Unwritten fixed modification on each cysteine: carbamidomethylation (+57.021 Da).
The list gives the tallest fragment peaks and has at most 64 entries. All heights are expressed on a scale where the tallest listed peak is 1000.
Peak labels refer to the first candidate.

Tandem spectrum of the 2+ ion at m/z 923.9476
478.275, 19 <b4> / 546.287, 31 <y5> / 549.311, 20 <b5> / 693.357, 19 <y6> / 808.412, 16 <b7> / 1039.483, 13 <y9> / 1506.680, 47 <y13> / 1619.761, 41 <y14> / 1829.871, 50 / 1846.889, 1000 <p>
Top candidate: NILHACVSVCFPTSNK
How sure: 0.90
Competing matches: none
Modifications: only the fixed ones
Elemental formula: C79H127N23O24S2
Theoretical neutral mass: 1845.8866 Da
Explained intensity: 96%
Backbone bonds with an ion: 7 of 15
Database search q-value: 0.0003
Source protein: E3 ubiquitin-protein ligase UBR5 (Ubr5, Q80TP3)
Position in protein: 915-930
Order not fixed by the main ion series: N1-I2, C6-V7, S8-C10, P12-K16

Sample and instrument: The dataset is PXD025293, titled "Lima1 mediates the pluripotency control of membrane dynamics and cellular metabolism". The sample comes from Mus musculus. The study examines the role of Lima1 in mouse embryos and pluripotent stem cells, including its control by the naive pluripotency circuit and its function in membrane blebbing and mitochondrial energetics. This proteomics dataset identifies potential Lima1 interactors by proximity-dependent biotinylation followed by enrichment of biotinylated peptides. The sample: treatment: proximity-dependent biotinylation of Lima1 interactors; extract: anti-biotin antibody enrichment of biotinylated peptides. enzyme=trypsin. Spectra from timsTOF Pro. Fragments with a clear isotope pattern were recalculated as singly charged ions.